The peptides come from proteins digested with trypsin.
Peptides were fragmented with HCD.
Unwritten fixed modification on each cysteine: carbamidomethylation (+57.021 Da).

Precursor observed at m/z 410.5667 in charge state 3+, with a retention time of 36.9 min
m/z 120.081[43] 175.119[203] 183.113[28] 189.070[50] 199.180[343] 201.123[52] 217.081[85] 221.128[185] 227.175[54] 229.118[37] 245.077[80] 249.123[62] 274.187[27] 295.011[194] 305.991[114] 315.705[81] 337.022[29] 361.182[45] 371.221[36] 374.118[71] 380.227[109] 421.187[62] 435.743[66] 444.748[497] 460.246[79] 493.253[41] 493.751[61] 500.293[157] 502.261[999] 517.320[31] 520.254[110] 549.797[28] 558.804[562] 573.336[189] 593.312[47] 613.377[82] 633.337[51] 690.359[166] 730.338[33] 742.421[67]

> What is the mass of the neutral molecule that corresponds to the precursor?
1228.678 Da = 3 × (m/z − 1.00728).

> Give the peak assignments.
175.119 y1 +R
274.187 y2 +V
517.320 y4 +SR
315.705 y5++ +I
380.227 y6++ +E
444.748 y7++ +E
502.261 y8++ +D
558.804 y9++ +L
227.175 b2 +LL
500.293 y4-NH3
613.377 y5-NH3
742.421 y6-NH3
371.221 y6-H2O++
435.743 y7-H2O++
493.253 y8-H2O++
493.751 y8-NH3++
549.797 y9-H2O++
199.180 a2
183.113 IS-H2O internal
201.123 IS internal
217.081 DE-CO internal
229.118 LD internal
245.077 DE internal
374.118 DEE internal

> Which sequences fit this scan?
LLDEEISRVR
Conf.: 0.99

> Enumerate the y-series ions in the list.
y1, y2, y4, y5, y6, y7, y8 and y9.